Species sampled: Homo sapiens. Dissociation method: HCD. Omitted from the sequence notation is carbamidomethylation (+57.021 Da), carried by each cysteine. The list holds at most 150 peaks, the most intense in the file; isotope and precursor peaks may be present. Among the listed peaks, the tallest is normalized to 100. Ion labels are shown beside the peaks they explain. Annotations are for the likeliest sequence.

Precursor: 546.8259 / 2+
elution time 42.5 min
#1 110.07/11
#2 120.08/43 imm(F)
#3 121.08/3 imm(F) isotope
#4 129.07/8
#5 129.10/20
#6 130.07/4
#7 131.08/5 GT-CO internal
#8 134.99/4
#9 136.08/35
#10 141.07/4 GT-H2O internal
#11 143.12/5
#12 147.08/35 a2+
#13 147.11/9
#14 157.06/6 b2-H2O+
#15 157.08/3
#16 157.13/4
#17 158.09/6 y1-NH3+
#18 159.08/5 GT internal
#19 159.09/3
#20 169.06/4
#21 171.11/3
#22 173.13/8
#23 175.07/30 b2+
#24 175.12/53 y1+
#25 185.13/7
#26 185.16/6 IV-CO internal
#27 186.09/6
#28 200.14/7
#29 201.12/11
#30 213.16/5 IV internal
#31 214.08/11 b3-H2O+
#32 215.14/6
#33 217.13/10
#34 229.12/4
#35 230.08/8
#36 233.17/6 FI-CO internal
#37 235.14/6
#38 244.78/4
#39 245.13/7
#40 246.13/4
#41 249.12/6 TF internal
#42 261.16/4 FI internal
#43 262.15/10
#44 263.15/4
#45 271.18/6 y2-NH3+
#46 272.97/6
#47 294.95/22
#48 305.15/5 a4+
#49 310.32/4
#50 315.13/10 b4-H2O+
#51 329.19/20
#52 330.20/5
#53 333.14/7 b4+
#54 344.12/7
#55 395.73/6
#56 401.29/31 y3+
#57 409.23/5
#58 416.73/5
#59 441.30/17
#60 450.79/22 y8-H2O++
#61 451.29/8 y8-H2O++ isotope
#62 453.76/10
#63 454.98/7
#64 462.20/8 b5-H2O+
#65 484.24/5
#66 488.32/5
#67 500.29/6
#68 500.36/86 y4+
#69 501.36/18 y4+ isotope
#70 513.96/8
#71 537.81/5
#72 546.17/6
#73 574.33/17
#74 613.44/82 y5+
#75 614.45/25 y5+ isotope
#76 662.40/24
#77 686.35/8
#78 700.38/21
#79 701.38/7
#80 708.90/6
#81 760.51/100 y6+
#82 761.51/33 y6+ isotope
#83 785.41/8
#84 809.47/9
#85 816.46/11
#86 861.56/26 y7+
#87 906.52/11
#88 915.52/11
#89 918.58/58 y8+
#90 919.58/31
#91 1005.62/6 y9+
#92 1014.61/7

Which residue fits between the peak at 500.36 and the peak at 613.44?
Measured gap 113.08 versus residue mass 113.08: a match to leucine or isoleucine (L/I).

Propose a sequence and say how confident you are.
1. SSGTFIVLIR - 99%